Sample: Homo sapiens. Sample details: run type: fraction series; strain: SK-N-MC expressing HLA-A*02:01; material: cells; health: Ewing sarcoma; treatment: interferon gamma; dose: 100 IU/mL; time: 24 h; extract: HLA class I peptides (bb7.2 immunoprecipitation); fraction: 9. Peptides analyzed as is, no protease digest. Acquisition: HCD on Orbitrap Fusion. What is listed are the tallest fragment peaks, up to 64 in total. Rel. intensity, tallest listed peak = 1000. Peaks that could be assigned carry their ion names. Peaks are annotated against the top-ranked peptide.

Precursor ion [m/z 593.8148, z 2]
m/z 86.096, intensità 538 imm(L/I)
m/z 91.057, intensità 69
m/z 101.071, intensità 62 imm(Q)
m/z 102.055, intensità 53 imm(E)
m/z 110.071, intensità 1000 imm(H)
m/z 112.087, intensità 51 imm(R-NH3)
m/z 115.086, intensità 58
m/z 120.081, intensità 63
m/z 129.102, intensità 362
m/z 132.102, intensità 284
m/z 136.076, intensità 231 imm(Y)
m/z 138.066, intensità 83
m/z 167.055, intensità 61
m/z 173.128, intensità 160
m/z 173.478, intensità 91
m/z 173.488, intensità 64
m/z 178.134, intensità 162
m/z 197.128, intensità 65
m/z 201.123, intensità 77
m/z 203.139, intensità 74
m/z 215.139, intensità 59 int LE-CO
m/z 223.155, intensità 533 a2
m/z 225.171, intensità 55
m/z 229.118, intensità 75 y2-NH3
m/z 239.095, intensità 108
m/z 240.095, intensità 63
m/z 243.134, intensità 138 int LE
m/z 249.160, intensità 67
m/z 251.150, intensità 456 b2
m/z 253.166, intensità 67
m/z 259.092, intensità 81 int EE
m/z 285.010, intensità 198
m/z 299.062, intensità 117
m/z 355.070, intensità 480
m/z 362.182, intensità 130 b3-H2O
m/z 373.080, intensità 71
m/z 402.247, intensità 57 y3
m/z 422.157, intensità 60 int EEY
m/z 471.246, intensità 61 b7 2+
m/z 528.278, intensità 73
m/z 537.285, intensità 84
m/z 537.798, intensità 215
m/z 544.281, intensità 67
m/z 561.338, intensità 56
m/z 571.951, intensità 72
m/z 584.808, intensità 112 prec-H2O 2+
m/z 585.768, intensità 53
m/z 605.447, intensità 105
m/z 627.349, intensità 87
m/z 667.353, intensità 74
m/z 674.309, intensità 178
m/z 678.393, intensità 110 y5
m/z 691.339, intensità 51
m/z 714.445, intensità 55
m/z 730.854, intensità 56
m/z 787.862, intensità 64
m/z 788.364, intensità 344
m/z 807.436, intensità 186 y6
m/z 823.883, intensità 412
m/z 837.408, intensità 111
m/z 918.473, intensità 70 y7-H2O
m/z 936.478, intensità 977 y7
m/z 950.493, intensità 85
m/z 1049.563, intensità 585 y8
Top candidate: HLEEYLRQV (99%)
Monoisotopic mass: 1185.6142 Da
Share of listed intensity explained: 52%
Cleavages seen: 6 of 8
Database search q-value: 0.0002
Measured neutral mass: 1185.615 Da
Order taken from the database: Y5-L6, Q8-V9